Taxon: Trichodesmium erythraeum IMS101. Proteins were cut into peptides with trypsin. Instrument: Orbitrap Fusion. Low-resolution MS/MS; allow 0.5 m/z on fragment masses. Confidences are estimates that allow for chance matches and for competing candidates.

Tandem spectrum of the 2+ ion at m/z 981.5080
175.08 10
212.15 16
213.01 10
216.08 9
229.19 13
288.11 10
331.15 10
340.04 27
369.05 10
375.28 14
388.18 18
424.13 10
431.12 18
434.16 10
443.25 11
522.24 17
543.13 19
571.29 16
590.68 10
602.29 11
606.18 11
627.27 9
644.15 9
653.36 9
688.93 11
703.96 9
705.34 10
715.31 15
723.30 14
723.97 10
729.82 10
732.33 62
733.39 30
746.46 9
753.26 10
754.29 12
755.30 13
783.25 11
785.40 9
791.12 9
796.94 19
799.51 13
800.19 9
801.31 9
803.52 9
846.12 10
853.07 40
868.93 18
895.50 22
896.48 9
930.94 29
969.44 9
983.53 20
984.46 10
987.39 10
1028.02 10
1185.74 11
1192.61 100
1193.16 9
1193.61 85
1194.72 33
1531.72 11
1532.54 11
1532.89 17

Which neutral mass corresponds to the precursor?
M = (m/z − 1.00728) × 2 = 1961.001 Da.

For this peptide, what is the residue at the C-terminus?
Residue: arginine (R).

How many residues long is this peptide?
It has 17 residues.

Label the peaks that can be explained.
y1: 175.08
y3: 375.28
b4: 431.12
y4: 522.24
y6: 732.33
y6 iso1: 733.39
b7-NH3: 753.26
y7: 895.50
y7 iso1: 896.48
y16 2+: 930.94
y10: 1192.61
y13: 1531.72
y13 iso1: 1532.54

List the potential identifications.
TSQNPNQPISYPIFTVR
P(correct): 99%
Other candidates: none found

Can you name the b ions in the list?
b4.

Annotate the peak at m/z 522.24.
The m/z 522.24 peak is y4, meaning the last 4 residues (FTVR), charge 1+.